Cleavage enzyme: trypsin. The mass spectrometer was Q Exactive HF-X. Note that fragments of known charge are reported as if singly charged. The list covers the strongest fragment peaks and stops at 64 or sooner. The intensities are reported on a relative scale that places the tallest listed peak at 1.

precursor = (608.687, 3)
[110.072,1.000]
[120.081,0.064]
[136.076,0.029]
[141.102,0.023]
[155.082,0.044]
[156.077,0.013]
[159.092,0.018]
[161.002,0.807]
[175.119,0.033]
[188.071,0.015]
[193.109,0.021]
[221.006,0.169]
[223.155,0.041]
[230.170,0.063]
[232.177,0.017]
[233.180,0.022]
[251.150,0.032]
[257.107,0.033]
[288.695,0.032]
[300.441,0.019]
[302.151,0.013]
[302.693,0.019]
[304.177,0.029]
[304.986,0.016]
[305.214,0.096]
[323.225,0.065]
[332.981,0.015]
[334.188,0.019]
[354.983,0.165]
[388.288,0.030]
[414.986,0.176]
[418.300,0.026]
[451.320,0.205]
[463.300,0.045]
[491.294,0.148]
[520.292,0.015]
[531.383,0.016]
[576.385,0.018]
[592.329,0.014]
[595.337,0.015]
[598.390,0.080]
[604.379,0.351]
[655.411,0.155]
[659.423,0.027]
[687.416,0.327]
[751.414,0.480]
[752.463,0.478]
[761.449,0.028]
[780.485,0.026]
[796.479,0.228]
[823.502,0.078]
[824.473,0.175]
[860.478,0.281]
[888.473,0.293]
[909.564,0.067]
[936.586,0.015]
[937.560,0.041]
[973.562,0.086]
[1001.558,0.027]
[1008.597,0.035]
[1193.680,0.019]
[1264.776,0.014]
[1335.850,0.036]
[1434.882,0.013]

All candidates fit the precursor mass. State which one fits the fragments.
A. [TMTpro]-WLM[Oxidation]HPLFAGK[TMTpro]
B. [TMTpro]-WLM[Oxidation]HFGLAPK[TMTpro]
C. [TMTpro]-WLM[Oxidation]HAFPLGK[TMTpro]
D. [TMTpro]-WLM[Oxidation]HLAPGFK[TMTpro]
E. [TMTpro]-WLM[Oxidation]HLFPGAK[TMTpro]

D. Per candidate, the matched b and y ions number 6 for A, 6 for B, 6 for C, 11 for D and 8 for E.

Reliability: 99%
Annotated peaks:
| m/z | ion |
|---|---|
| 110.072 | imm. H |
| 120.081 | imm. F |
| 155.082 | int. PG |
| 159.092 | imm. W |
| 223.155 | int. HL-CO |
| 251.150 | int. HL |
| 302.151 | int. PGF |
| 305.214 | tag ion |
| 451.320 | y1+ |
| 463.300 | a1+ |
| 491.294 | b1+ |
| 576.385 | a2+ |
| 598.390 | y2+ |
| 604.379 | b2+ |
| 655.411 | y3+ |
| 687.416 | b3-CH4SO+ |
| 751.414 | b3+ |
| 752.463 | y4+ |
| 823.502 | y5+ |
| 824.473 | b4-CH4SO+ |
| 860.478 | a4+ |
| 888.473 | b4+ |
| 936.586 | y6+ |
| 937.560 | b5-CH4SO+ |
| 973.562 | a5+ |
| 1001.558 | b5+ |
| 1008.597 | b6-CH4SO+ |